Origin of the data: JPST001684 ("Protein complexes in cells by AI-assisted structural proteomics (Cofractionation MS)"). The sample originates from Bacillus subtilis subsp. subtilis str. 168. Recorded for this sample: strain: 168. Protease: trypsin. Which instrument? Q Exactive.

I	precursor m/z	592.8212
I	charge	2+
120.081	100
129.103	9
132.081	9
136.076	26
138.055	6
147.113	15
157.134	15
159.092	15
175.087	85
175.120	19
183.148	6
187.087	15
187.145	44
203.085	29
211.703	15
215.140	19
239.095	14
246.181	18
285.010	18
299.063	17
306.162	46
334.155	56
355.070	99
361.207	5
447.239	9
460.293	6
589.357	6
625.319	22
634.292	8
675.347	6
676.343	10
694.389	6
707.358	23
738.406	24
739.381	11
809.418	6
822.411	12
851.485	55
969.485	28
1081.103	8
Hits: {"FWLIYTDVK": "confident, 99%"}
Chemical formula: C60H85N11O14
Monoisotopic mass: 1183.6277 Da
Mass error: +0.1 ppm
Explained intensity: 42%
Precursor neutral mass: 1183.628 Da
Order not shown by the fragments: F1-W2, Y5-T6
Peak identities: 120.081 immonium F, 129.103 y1-H2O+, 136.076 immonium Y, 147.113 y1+, 159.092 immonium W, 246.181 y2+, 306.162 a2+, 334.155 b2+, 361.207 y3+, 447.239 b3+, 625.319 y5+, 738.406 y6+, 851.485 y7+